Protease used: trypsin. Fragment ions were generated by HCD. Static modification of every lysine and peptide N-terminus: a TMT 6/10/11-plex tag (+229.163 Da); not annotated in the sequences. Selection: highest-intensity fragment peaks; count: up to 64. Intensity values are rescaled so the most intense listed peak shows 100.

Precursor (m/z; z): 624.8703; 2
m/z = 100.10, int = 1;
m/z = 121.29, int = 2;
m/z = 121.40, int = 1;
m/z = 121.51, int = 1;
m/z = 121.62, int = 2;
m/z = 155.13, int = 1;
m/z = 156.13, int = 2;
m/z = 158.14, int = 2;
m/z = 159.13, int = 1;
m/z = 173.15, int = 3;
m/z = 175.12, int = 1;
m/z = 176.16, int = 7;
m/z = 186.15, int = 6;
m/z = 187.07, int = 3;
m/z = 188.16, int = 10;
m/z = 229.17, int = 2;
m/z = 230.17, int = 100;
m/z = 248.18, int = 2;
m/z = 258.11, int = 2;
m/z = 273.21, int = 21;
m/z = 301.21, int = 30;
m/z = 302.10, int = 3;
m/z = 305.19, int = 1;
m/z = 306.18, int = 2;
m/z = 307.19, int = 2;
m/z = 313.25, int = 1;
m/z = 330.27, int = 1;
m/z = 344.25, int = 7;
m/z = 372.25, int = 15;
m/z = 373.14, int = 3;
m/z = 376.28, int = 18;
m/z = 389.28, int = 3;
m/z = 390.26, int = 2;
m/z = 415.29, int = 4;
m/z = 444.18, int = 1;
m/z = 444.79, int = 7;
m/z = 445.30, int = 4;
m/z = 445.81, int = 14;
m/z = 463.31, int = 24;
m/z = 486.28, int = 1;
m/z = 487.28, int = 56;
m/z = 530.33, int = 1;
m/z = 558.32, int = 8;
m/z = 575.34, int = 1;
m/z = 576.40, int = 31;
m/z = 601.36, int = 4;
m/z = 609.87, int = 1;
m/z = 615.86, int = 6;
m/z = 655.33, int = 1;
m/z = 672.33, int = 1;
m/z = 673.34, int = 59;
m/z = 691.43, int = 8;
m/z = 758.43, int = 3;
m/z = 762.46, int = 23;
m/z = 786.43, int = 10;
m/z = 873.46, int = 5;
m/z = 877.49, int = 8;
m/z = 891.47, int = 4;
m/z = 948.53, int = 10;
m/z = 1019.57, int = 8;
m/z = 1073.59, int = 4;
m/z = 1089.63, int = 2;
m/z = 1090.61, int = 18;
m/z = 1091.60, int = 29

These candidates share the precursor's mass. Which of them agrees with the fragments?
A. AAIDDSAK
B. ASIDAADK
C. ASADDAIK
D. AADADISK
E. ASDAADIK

The answer is D.

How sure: 0.99
Matched peaks:
187.07: int. AD
230.17: cleaved tag
258.11: int. ADA
273.21: a(1)
301.21: b(1)
302.10: int. DAD
344.25: a(2)
372.25: b(2)
373.14: int. ADAD
376.28: y(1)
445.30: y(2)-H2O
463.31: y(2)
487.28: b(3)
558.32: b(4)
576.40: y(3)
615.86: precursor-H2O^2
655.33: b(5)-H2O
673.34: b(5)
691.43: y(4)
758.43: a(6)
762.46: y(5)
786.43: b(6)
873.46: b(7)
877.49: y(6)
948.53: y(7)